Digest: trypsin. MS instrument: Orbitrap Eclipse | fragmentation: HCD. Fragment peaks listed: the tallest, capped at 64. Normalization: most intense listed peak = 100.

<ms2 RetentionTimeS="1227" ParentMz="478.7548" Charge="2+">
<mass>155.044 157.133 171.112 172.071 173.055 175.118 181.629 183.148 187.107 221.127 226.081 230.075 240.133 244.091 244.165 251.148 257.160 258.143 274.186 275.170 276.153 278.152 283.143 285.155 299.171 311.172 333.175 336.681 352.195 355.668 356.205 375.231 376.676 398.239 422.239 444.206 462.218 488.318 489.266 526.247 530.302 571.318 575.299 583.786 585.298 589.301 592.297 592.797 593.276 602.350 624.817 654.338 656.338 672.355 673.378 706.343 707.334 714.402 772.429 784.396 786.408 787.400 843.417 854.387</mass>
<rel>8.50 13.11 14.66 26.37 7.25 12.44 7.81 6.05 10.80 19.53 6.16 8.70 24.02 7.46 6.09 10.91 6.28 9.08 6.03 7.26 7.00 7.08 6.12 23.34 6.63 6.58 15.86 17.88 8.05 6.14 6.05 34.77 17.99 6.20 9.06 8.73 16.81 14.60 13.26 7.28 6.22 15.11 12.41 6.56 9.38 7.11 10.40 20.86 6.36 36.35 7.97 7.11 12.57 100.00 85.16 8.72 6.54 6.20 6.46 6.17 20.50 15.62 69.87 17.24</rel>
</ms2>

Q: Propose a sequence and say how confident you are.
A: LGNPLEGEK, probability 99%

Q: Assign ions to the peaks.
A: 276.15 -> y2 | 333.18 -> y3 | 462.22 -> y4 | 575.30 -> y5 | 672.36 -> y6 | 336.68 -> y6^2 | 843.42 -> y8 | 171.11 -> b2 | 285.16 -> b3 | 258.14 -> y2-H2O | 444.21 -> y4-H2O | 654.34 -> y6-H2O | 257.16 -> a3 | 526.25 -> internal PLEGE